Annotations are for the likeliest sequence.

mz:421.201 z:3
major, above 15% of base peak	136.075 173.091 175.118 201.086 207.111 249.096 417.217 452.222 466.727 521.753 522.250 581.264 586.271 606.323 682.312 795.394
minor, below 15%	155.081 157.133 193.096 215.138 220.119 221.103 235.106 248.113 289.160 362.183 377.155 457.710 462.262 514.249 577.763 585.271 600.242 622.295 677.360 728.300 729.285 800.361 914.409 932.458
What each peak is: {"175.118": "y1+ +R", "585.271": "y5+", "800.361": "y7+ +SQ", "914.409": "y8+ +N", "457.710": "y8++", "514.249": "y9++ +L", "235.106": "b2+ +YA", "207.111": "a2+", "136.075": "Y immonium"}
Rank 1: YALNSQDHTGR - probable
Molecular formula: C52H80N18O19 | Explained intensity: 29% | Protein: Protein lin-15B (lin-15B, Q27395) | Taxon: Caenorhabditis elegans | Measured neutral mass: 1260.581 Da
Likely interfering peptide: AEQHLTEYNR/3 at m/z 420.87, with b2+ 201.086, y2+ 289.160, y3+ 452.222, y4+ 581.264, y5+ 682.312, y6+ 795.394, y7+ 932.458

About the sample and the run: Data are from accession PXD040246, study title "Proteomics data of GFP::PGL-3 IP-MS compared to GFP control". The sample under study is from Caenorhabditis elegans. Recorded for this sample: material: embryos; treatment: heat stress (26 °C); extract: GFP-Trap immunoprecipitation. The peptides come from proteins digested with trypsin. Recorded with HCD fragmentation (instrument: Orbitrap Exploris 480).